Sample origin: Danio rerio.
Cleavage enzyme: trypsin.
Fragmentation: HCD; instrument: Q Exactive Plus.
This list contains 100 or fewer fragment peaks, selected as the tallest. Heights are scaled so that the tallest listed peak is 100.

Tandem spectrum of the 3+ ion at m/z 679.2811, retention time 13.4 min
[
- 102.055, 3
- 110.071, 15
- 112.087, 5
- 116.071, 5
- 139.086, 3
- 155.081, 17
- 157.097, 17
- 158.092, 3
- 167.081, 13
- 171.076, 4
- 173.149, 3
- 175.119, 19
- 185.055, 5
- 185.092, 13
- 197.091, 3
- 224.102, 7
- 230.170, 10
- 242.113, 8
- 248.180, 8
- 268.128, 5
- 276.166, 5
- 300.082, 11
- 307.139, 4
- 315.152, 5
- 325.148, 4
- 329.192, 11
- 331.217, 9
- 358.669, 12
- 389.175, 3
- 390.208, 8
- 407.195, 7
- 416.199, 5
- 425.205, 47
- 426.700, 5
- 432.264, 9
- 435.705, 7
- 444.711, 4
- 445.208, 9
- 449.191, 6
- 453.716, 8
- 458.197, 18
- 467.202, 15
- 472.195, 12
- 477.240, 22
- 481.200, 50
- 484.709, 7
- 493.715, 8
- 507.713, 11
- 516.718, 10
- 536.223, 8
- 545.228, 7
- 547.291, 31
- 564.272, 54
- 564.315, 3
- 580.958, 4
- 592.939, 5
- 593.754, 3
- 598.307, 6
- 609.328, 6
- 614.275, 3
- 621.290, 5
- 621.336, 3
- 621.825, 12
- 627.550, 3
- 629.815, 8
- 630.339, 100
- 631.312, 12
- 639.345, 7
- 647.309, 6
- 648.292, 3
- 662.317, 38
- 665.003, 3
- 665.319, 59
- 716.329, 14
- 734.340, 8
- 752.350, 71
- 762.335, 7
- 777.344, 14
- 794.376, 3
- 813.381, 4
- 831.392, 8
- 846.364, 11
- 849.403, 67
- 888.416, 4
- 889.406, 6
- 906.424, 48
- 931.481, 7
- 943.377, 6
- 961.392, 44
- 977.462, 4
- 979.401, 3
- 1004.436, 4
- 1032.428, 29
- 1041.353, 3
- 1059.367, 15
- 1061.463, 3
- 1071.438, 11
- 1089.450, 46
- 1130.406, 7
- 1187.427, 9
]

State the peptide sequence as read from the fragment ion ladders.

A neutral mass of 2034.821 Da follows from the precursor at m/z 679.2811 with charge 3+.

y ladder as read from the C-terminus, with water plus a proton (19.018) as the base:
y1 175.119: +156.101 = R
y2 276.166: +101.047 = T
y3 390.208: +114.042 = N
y4 477.240: +87.032 = S
y5 564.272: +87.032 = S
y6 665.319: +101.047 = T
y7 752.350: +87.031 = S
y8 849.403: +97.053 = P
y9 906.424: +57.021 = G
y10 977.462: +71.038 = A
From the last y ion to the intact peptide (MH+): 1058.37 = a stretch of undetermined residues

We read the b series from the N-terminus, starting from a proton (1.007):
b1 331.217: +330.210 = T with the terminal +229.16
b2 432.264: +101.047 = T
b3 547.291: +115.027 = D
b4 662.317: +115.026 = D
b5 777.344: +115.027 = D
b ion 1059.367: +282.023 = a stretch of undetermined residues
b ion 1130.406: +71.039 = A
b ion 1187.427: +57.021 = G

What the steps support is [+229.1629]-TTDDD<282.023>AGPSTSSNTR; they leave the rest open.

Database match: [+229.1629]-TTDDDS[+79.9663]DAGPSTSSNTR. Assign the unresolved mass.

282.023: S[+79.9663]D, 282.025 by calculation
Its calculated mass is 2034.822 Da, and the precursor gives 2034.821.

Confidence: 99%
Fragment assignments: imm(R-NH3) 112.09, internal GP 155.08, internal PS-CO 157.10, y1-NH3 158.09, internal PS-H2O 167.08, y1 175.12, internal PS 185.09, internal GPS-H2O 224.10, whole tag 230.17, internal GPS 242.11, y2 276.17, b1 331.22, y3 390.21, y8-H2O^2 416.20, y8^2 425.21, b2 432.26, y9-H2O^2 444.71, y9-NH3^2 445.21, y9^2 453.72, y4 477.24, b3 547.29, y5 564.27, y6-H2O 647.31, y6-NH3 648.29, b4 662.32, y6 665.32, y7-H2O 734.34, y7 752.35, b5 777.34, y8-H2O 831.39, b6-H3PO4 846.36, y8 849.40, y9-H2O 888.42, y9-NH3 889.41, y9 906.42, b7-H3PO4 961.39, y10 977.46, b8-H3PO4 1032.43, b7-H2O 1041.35, b7 1059.37, b9-H3PO4 1089.45, b8 1130.41, b9 1187.43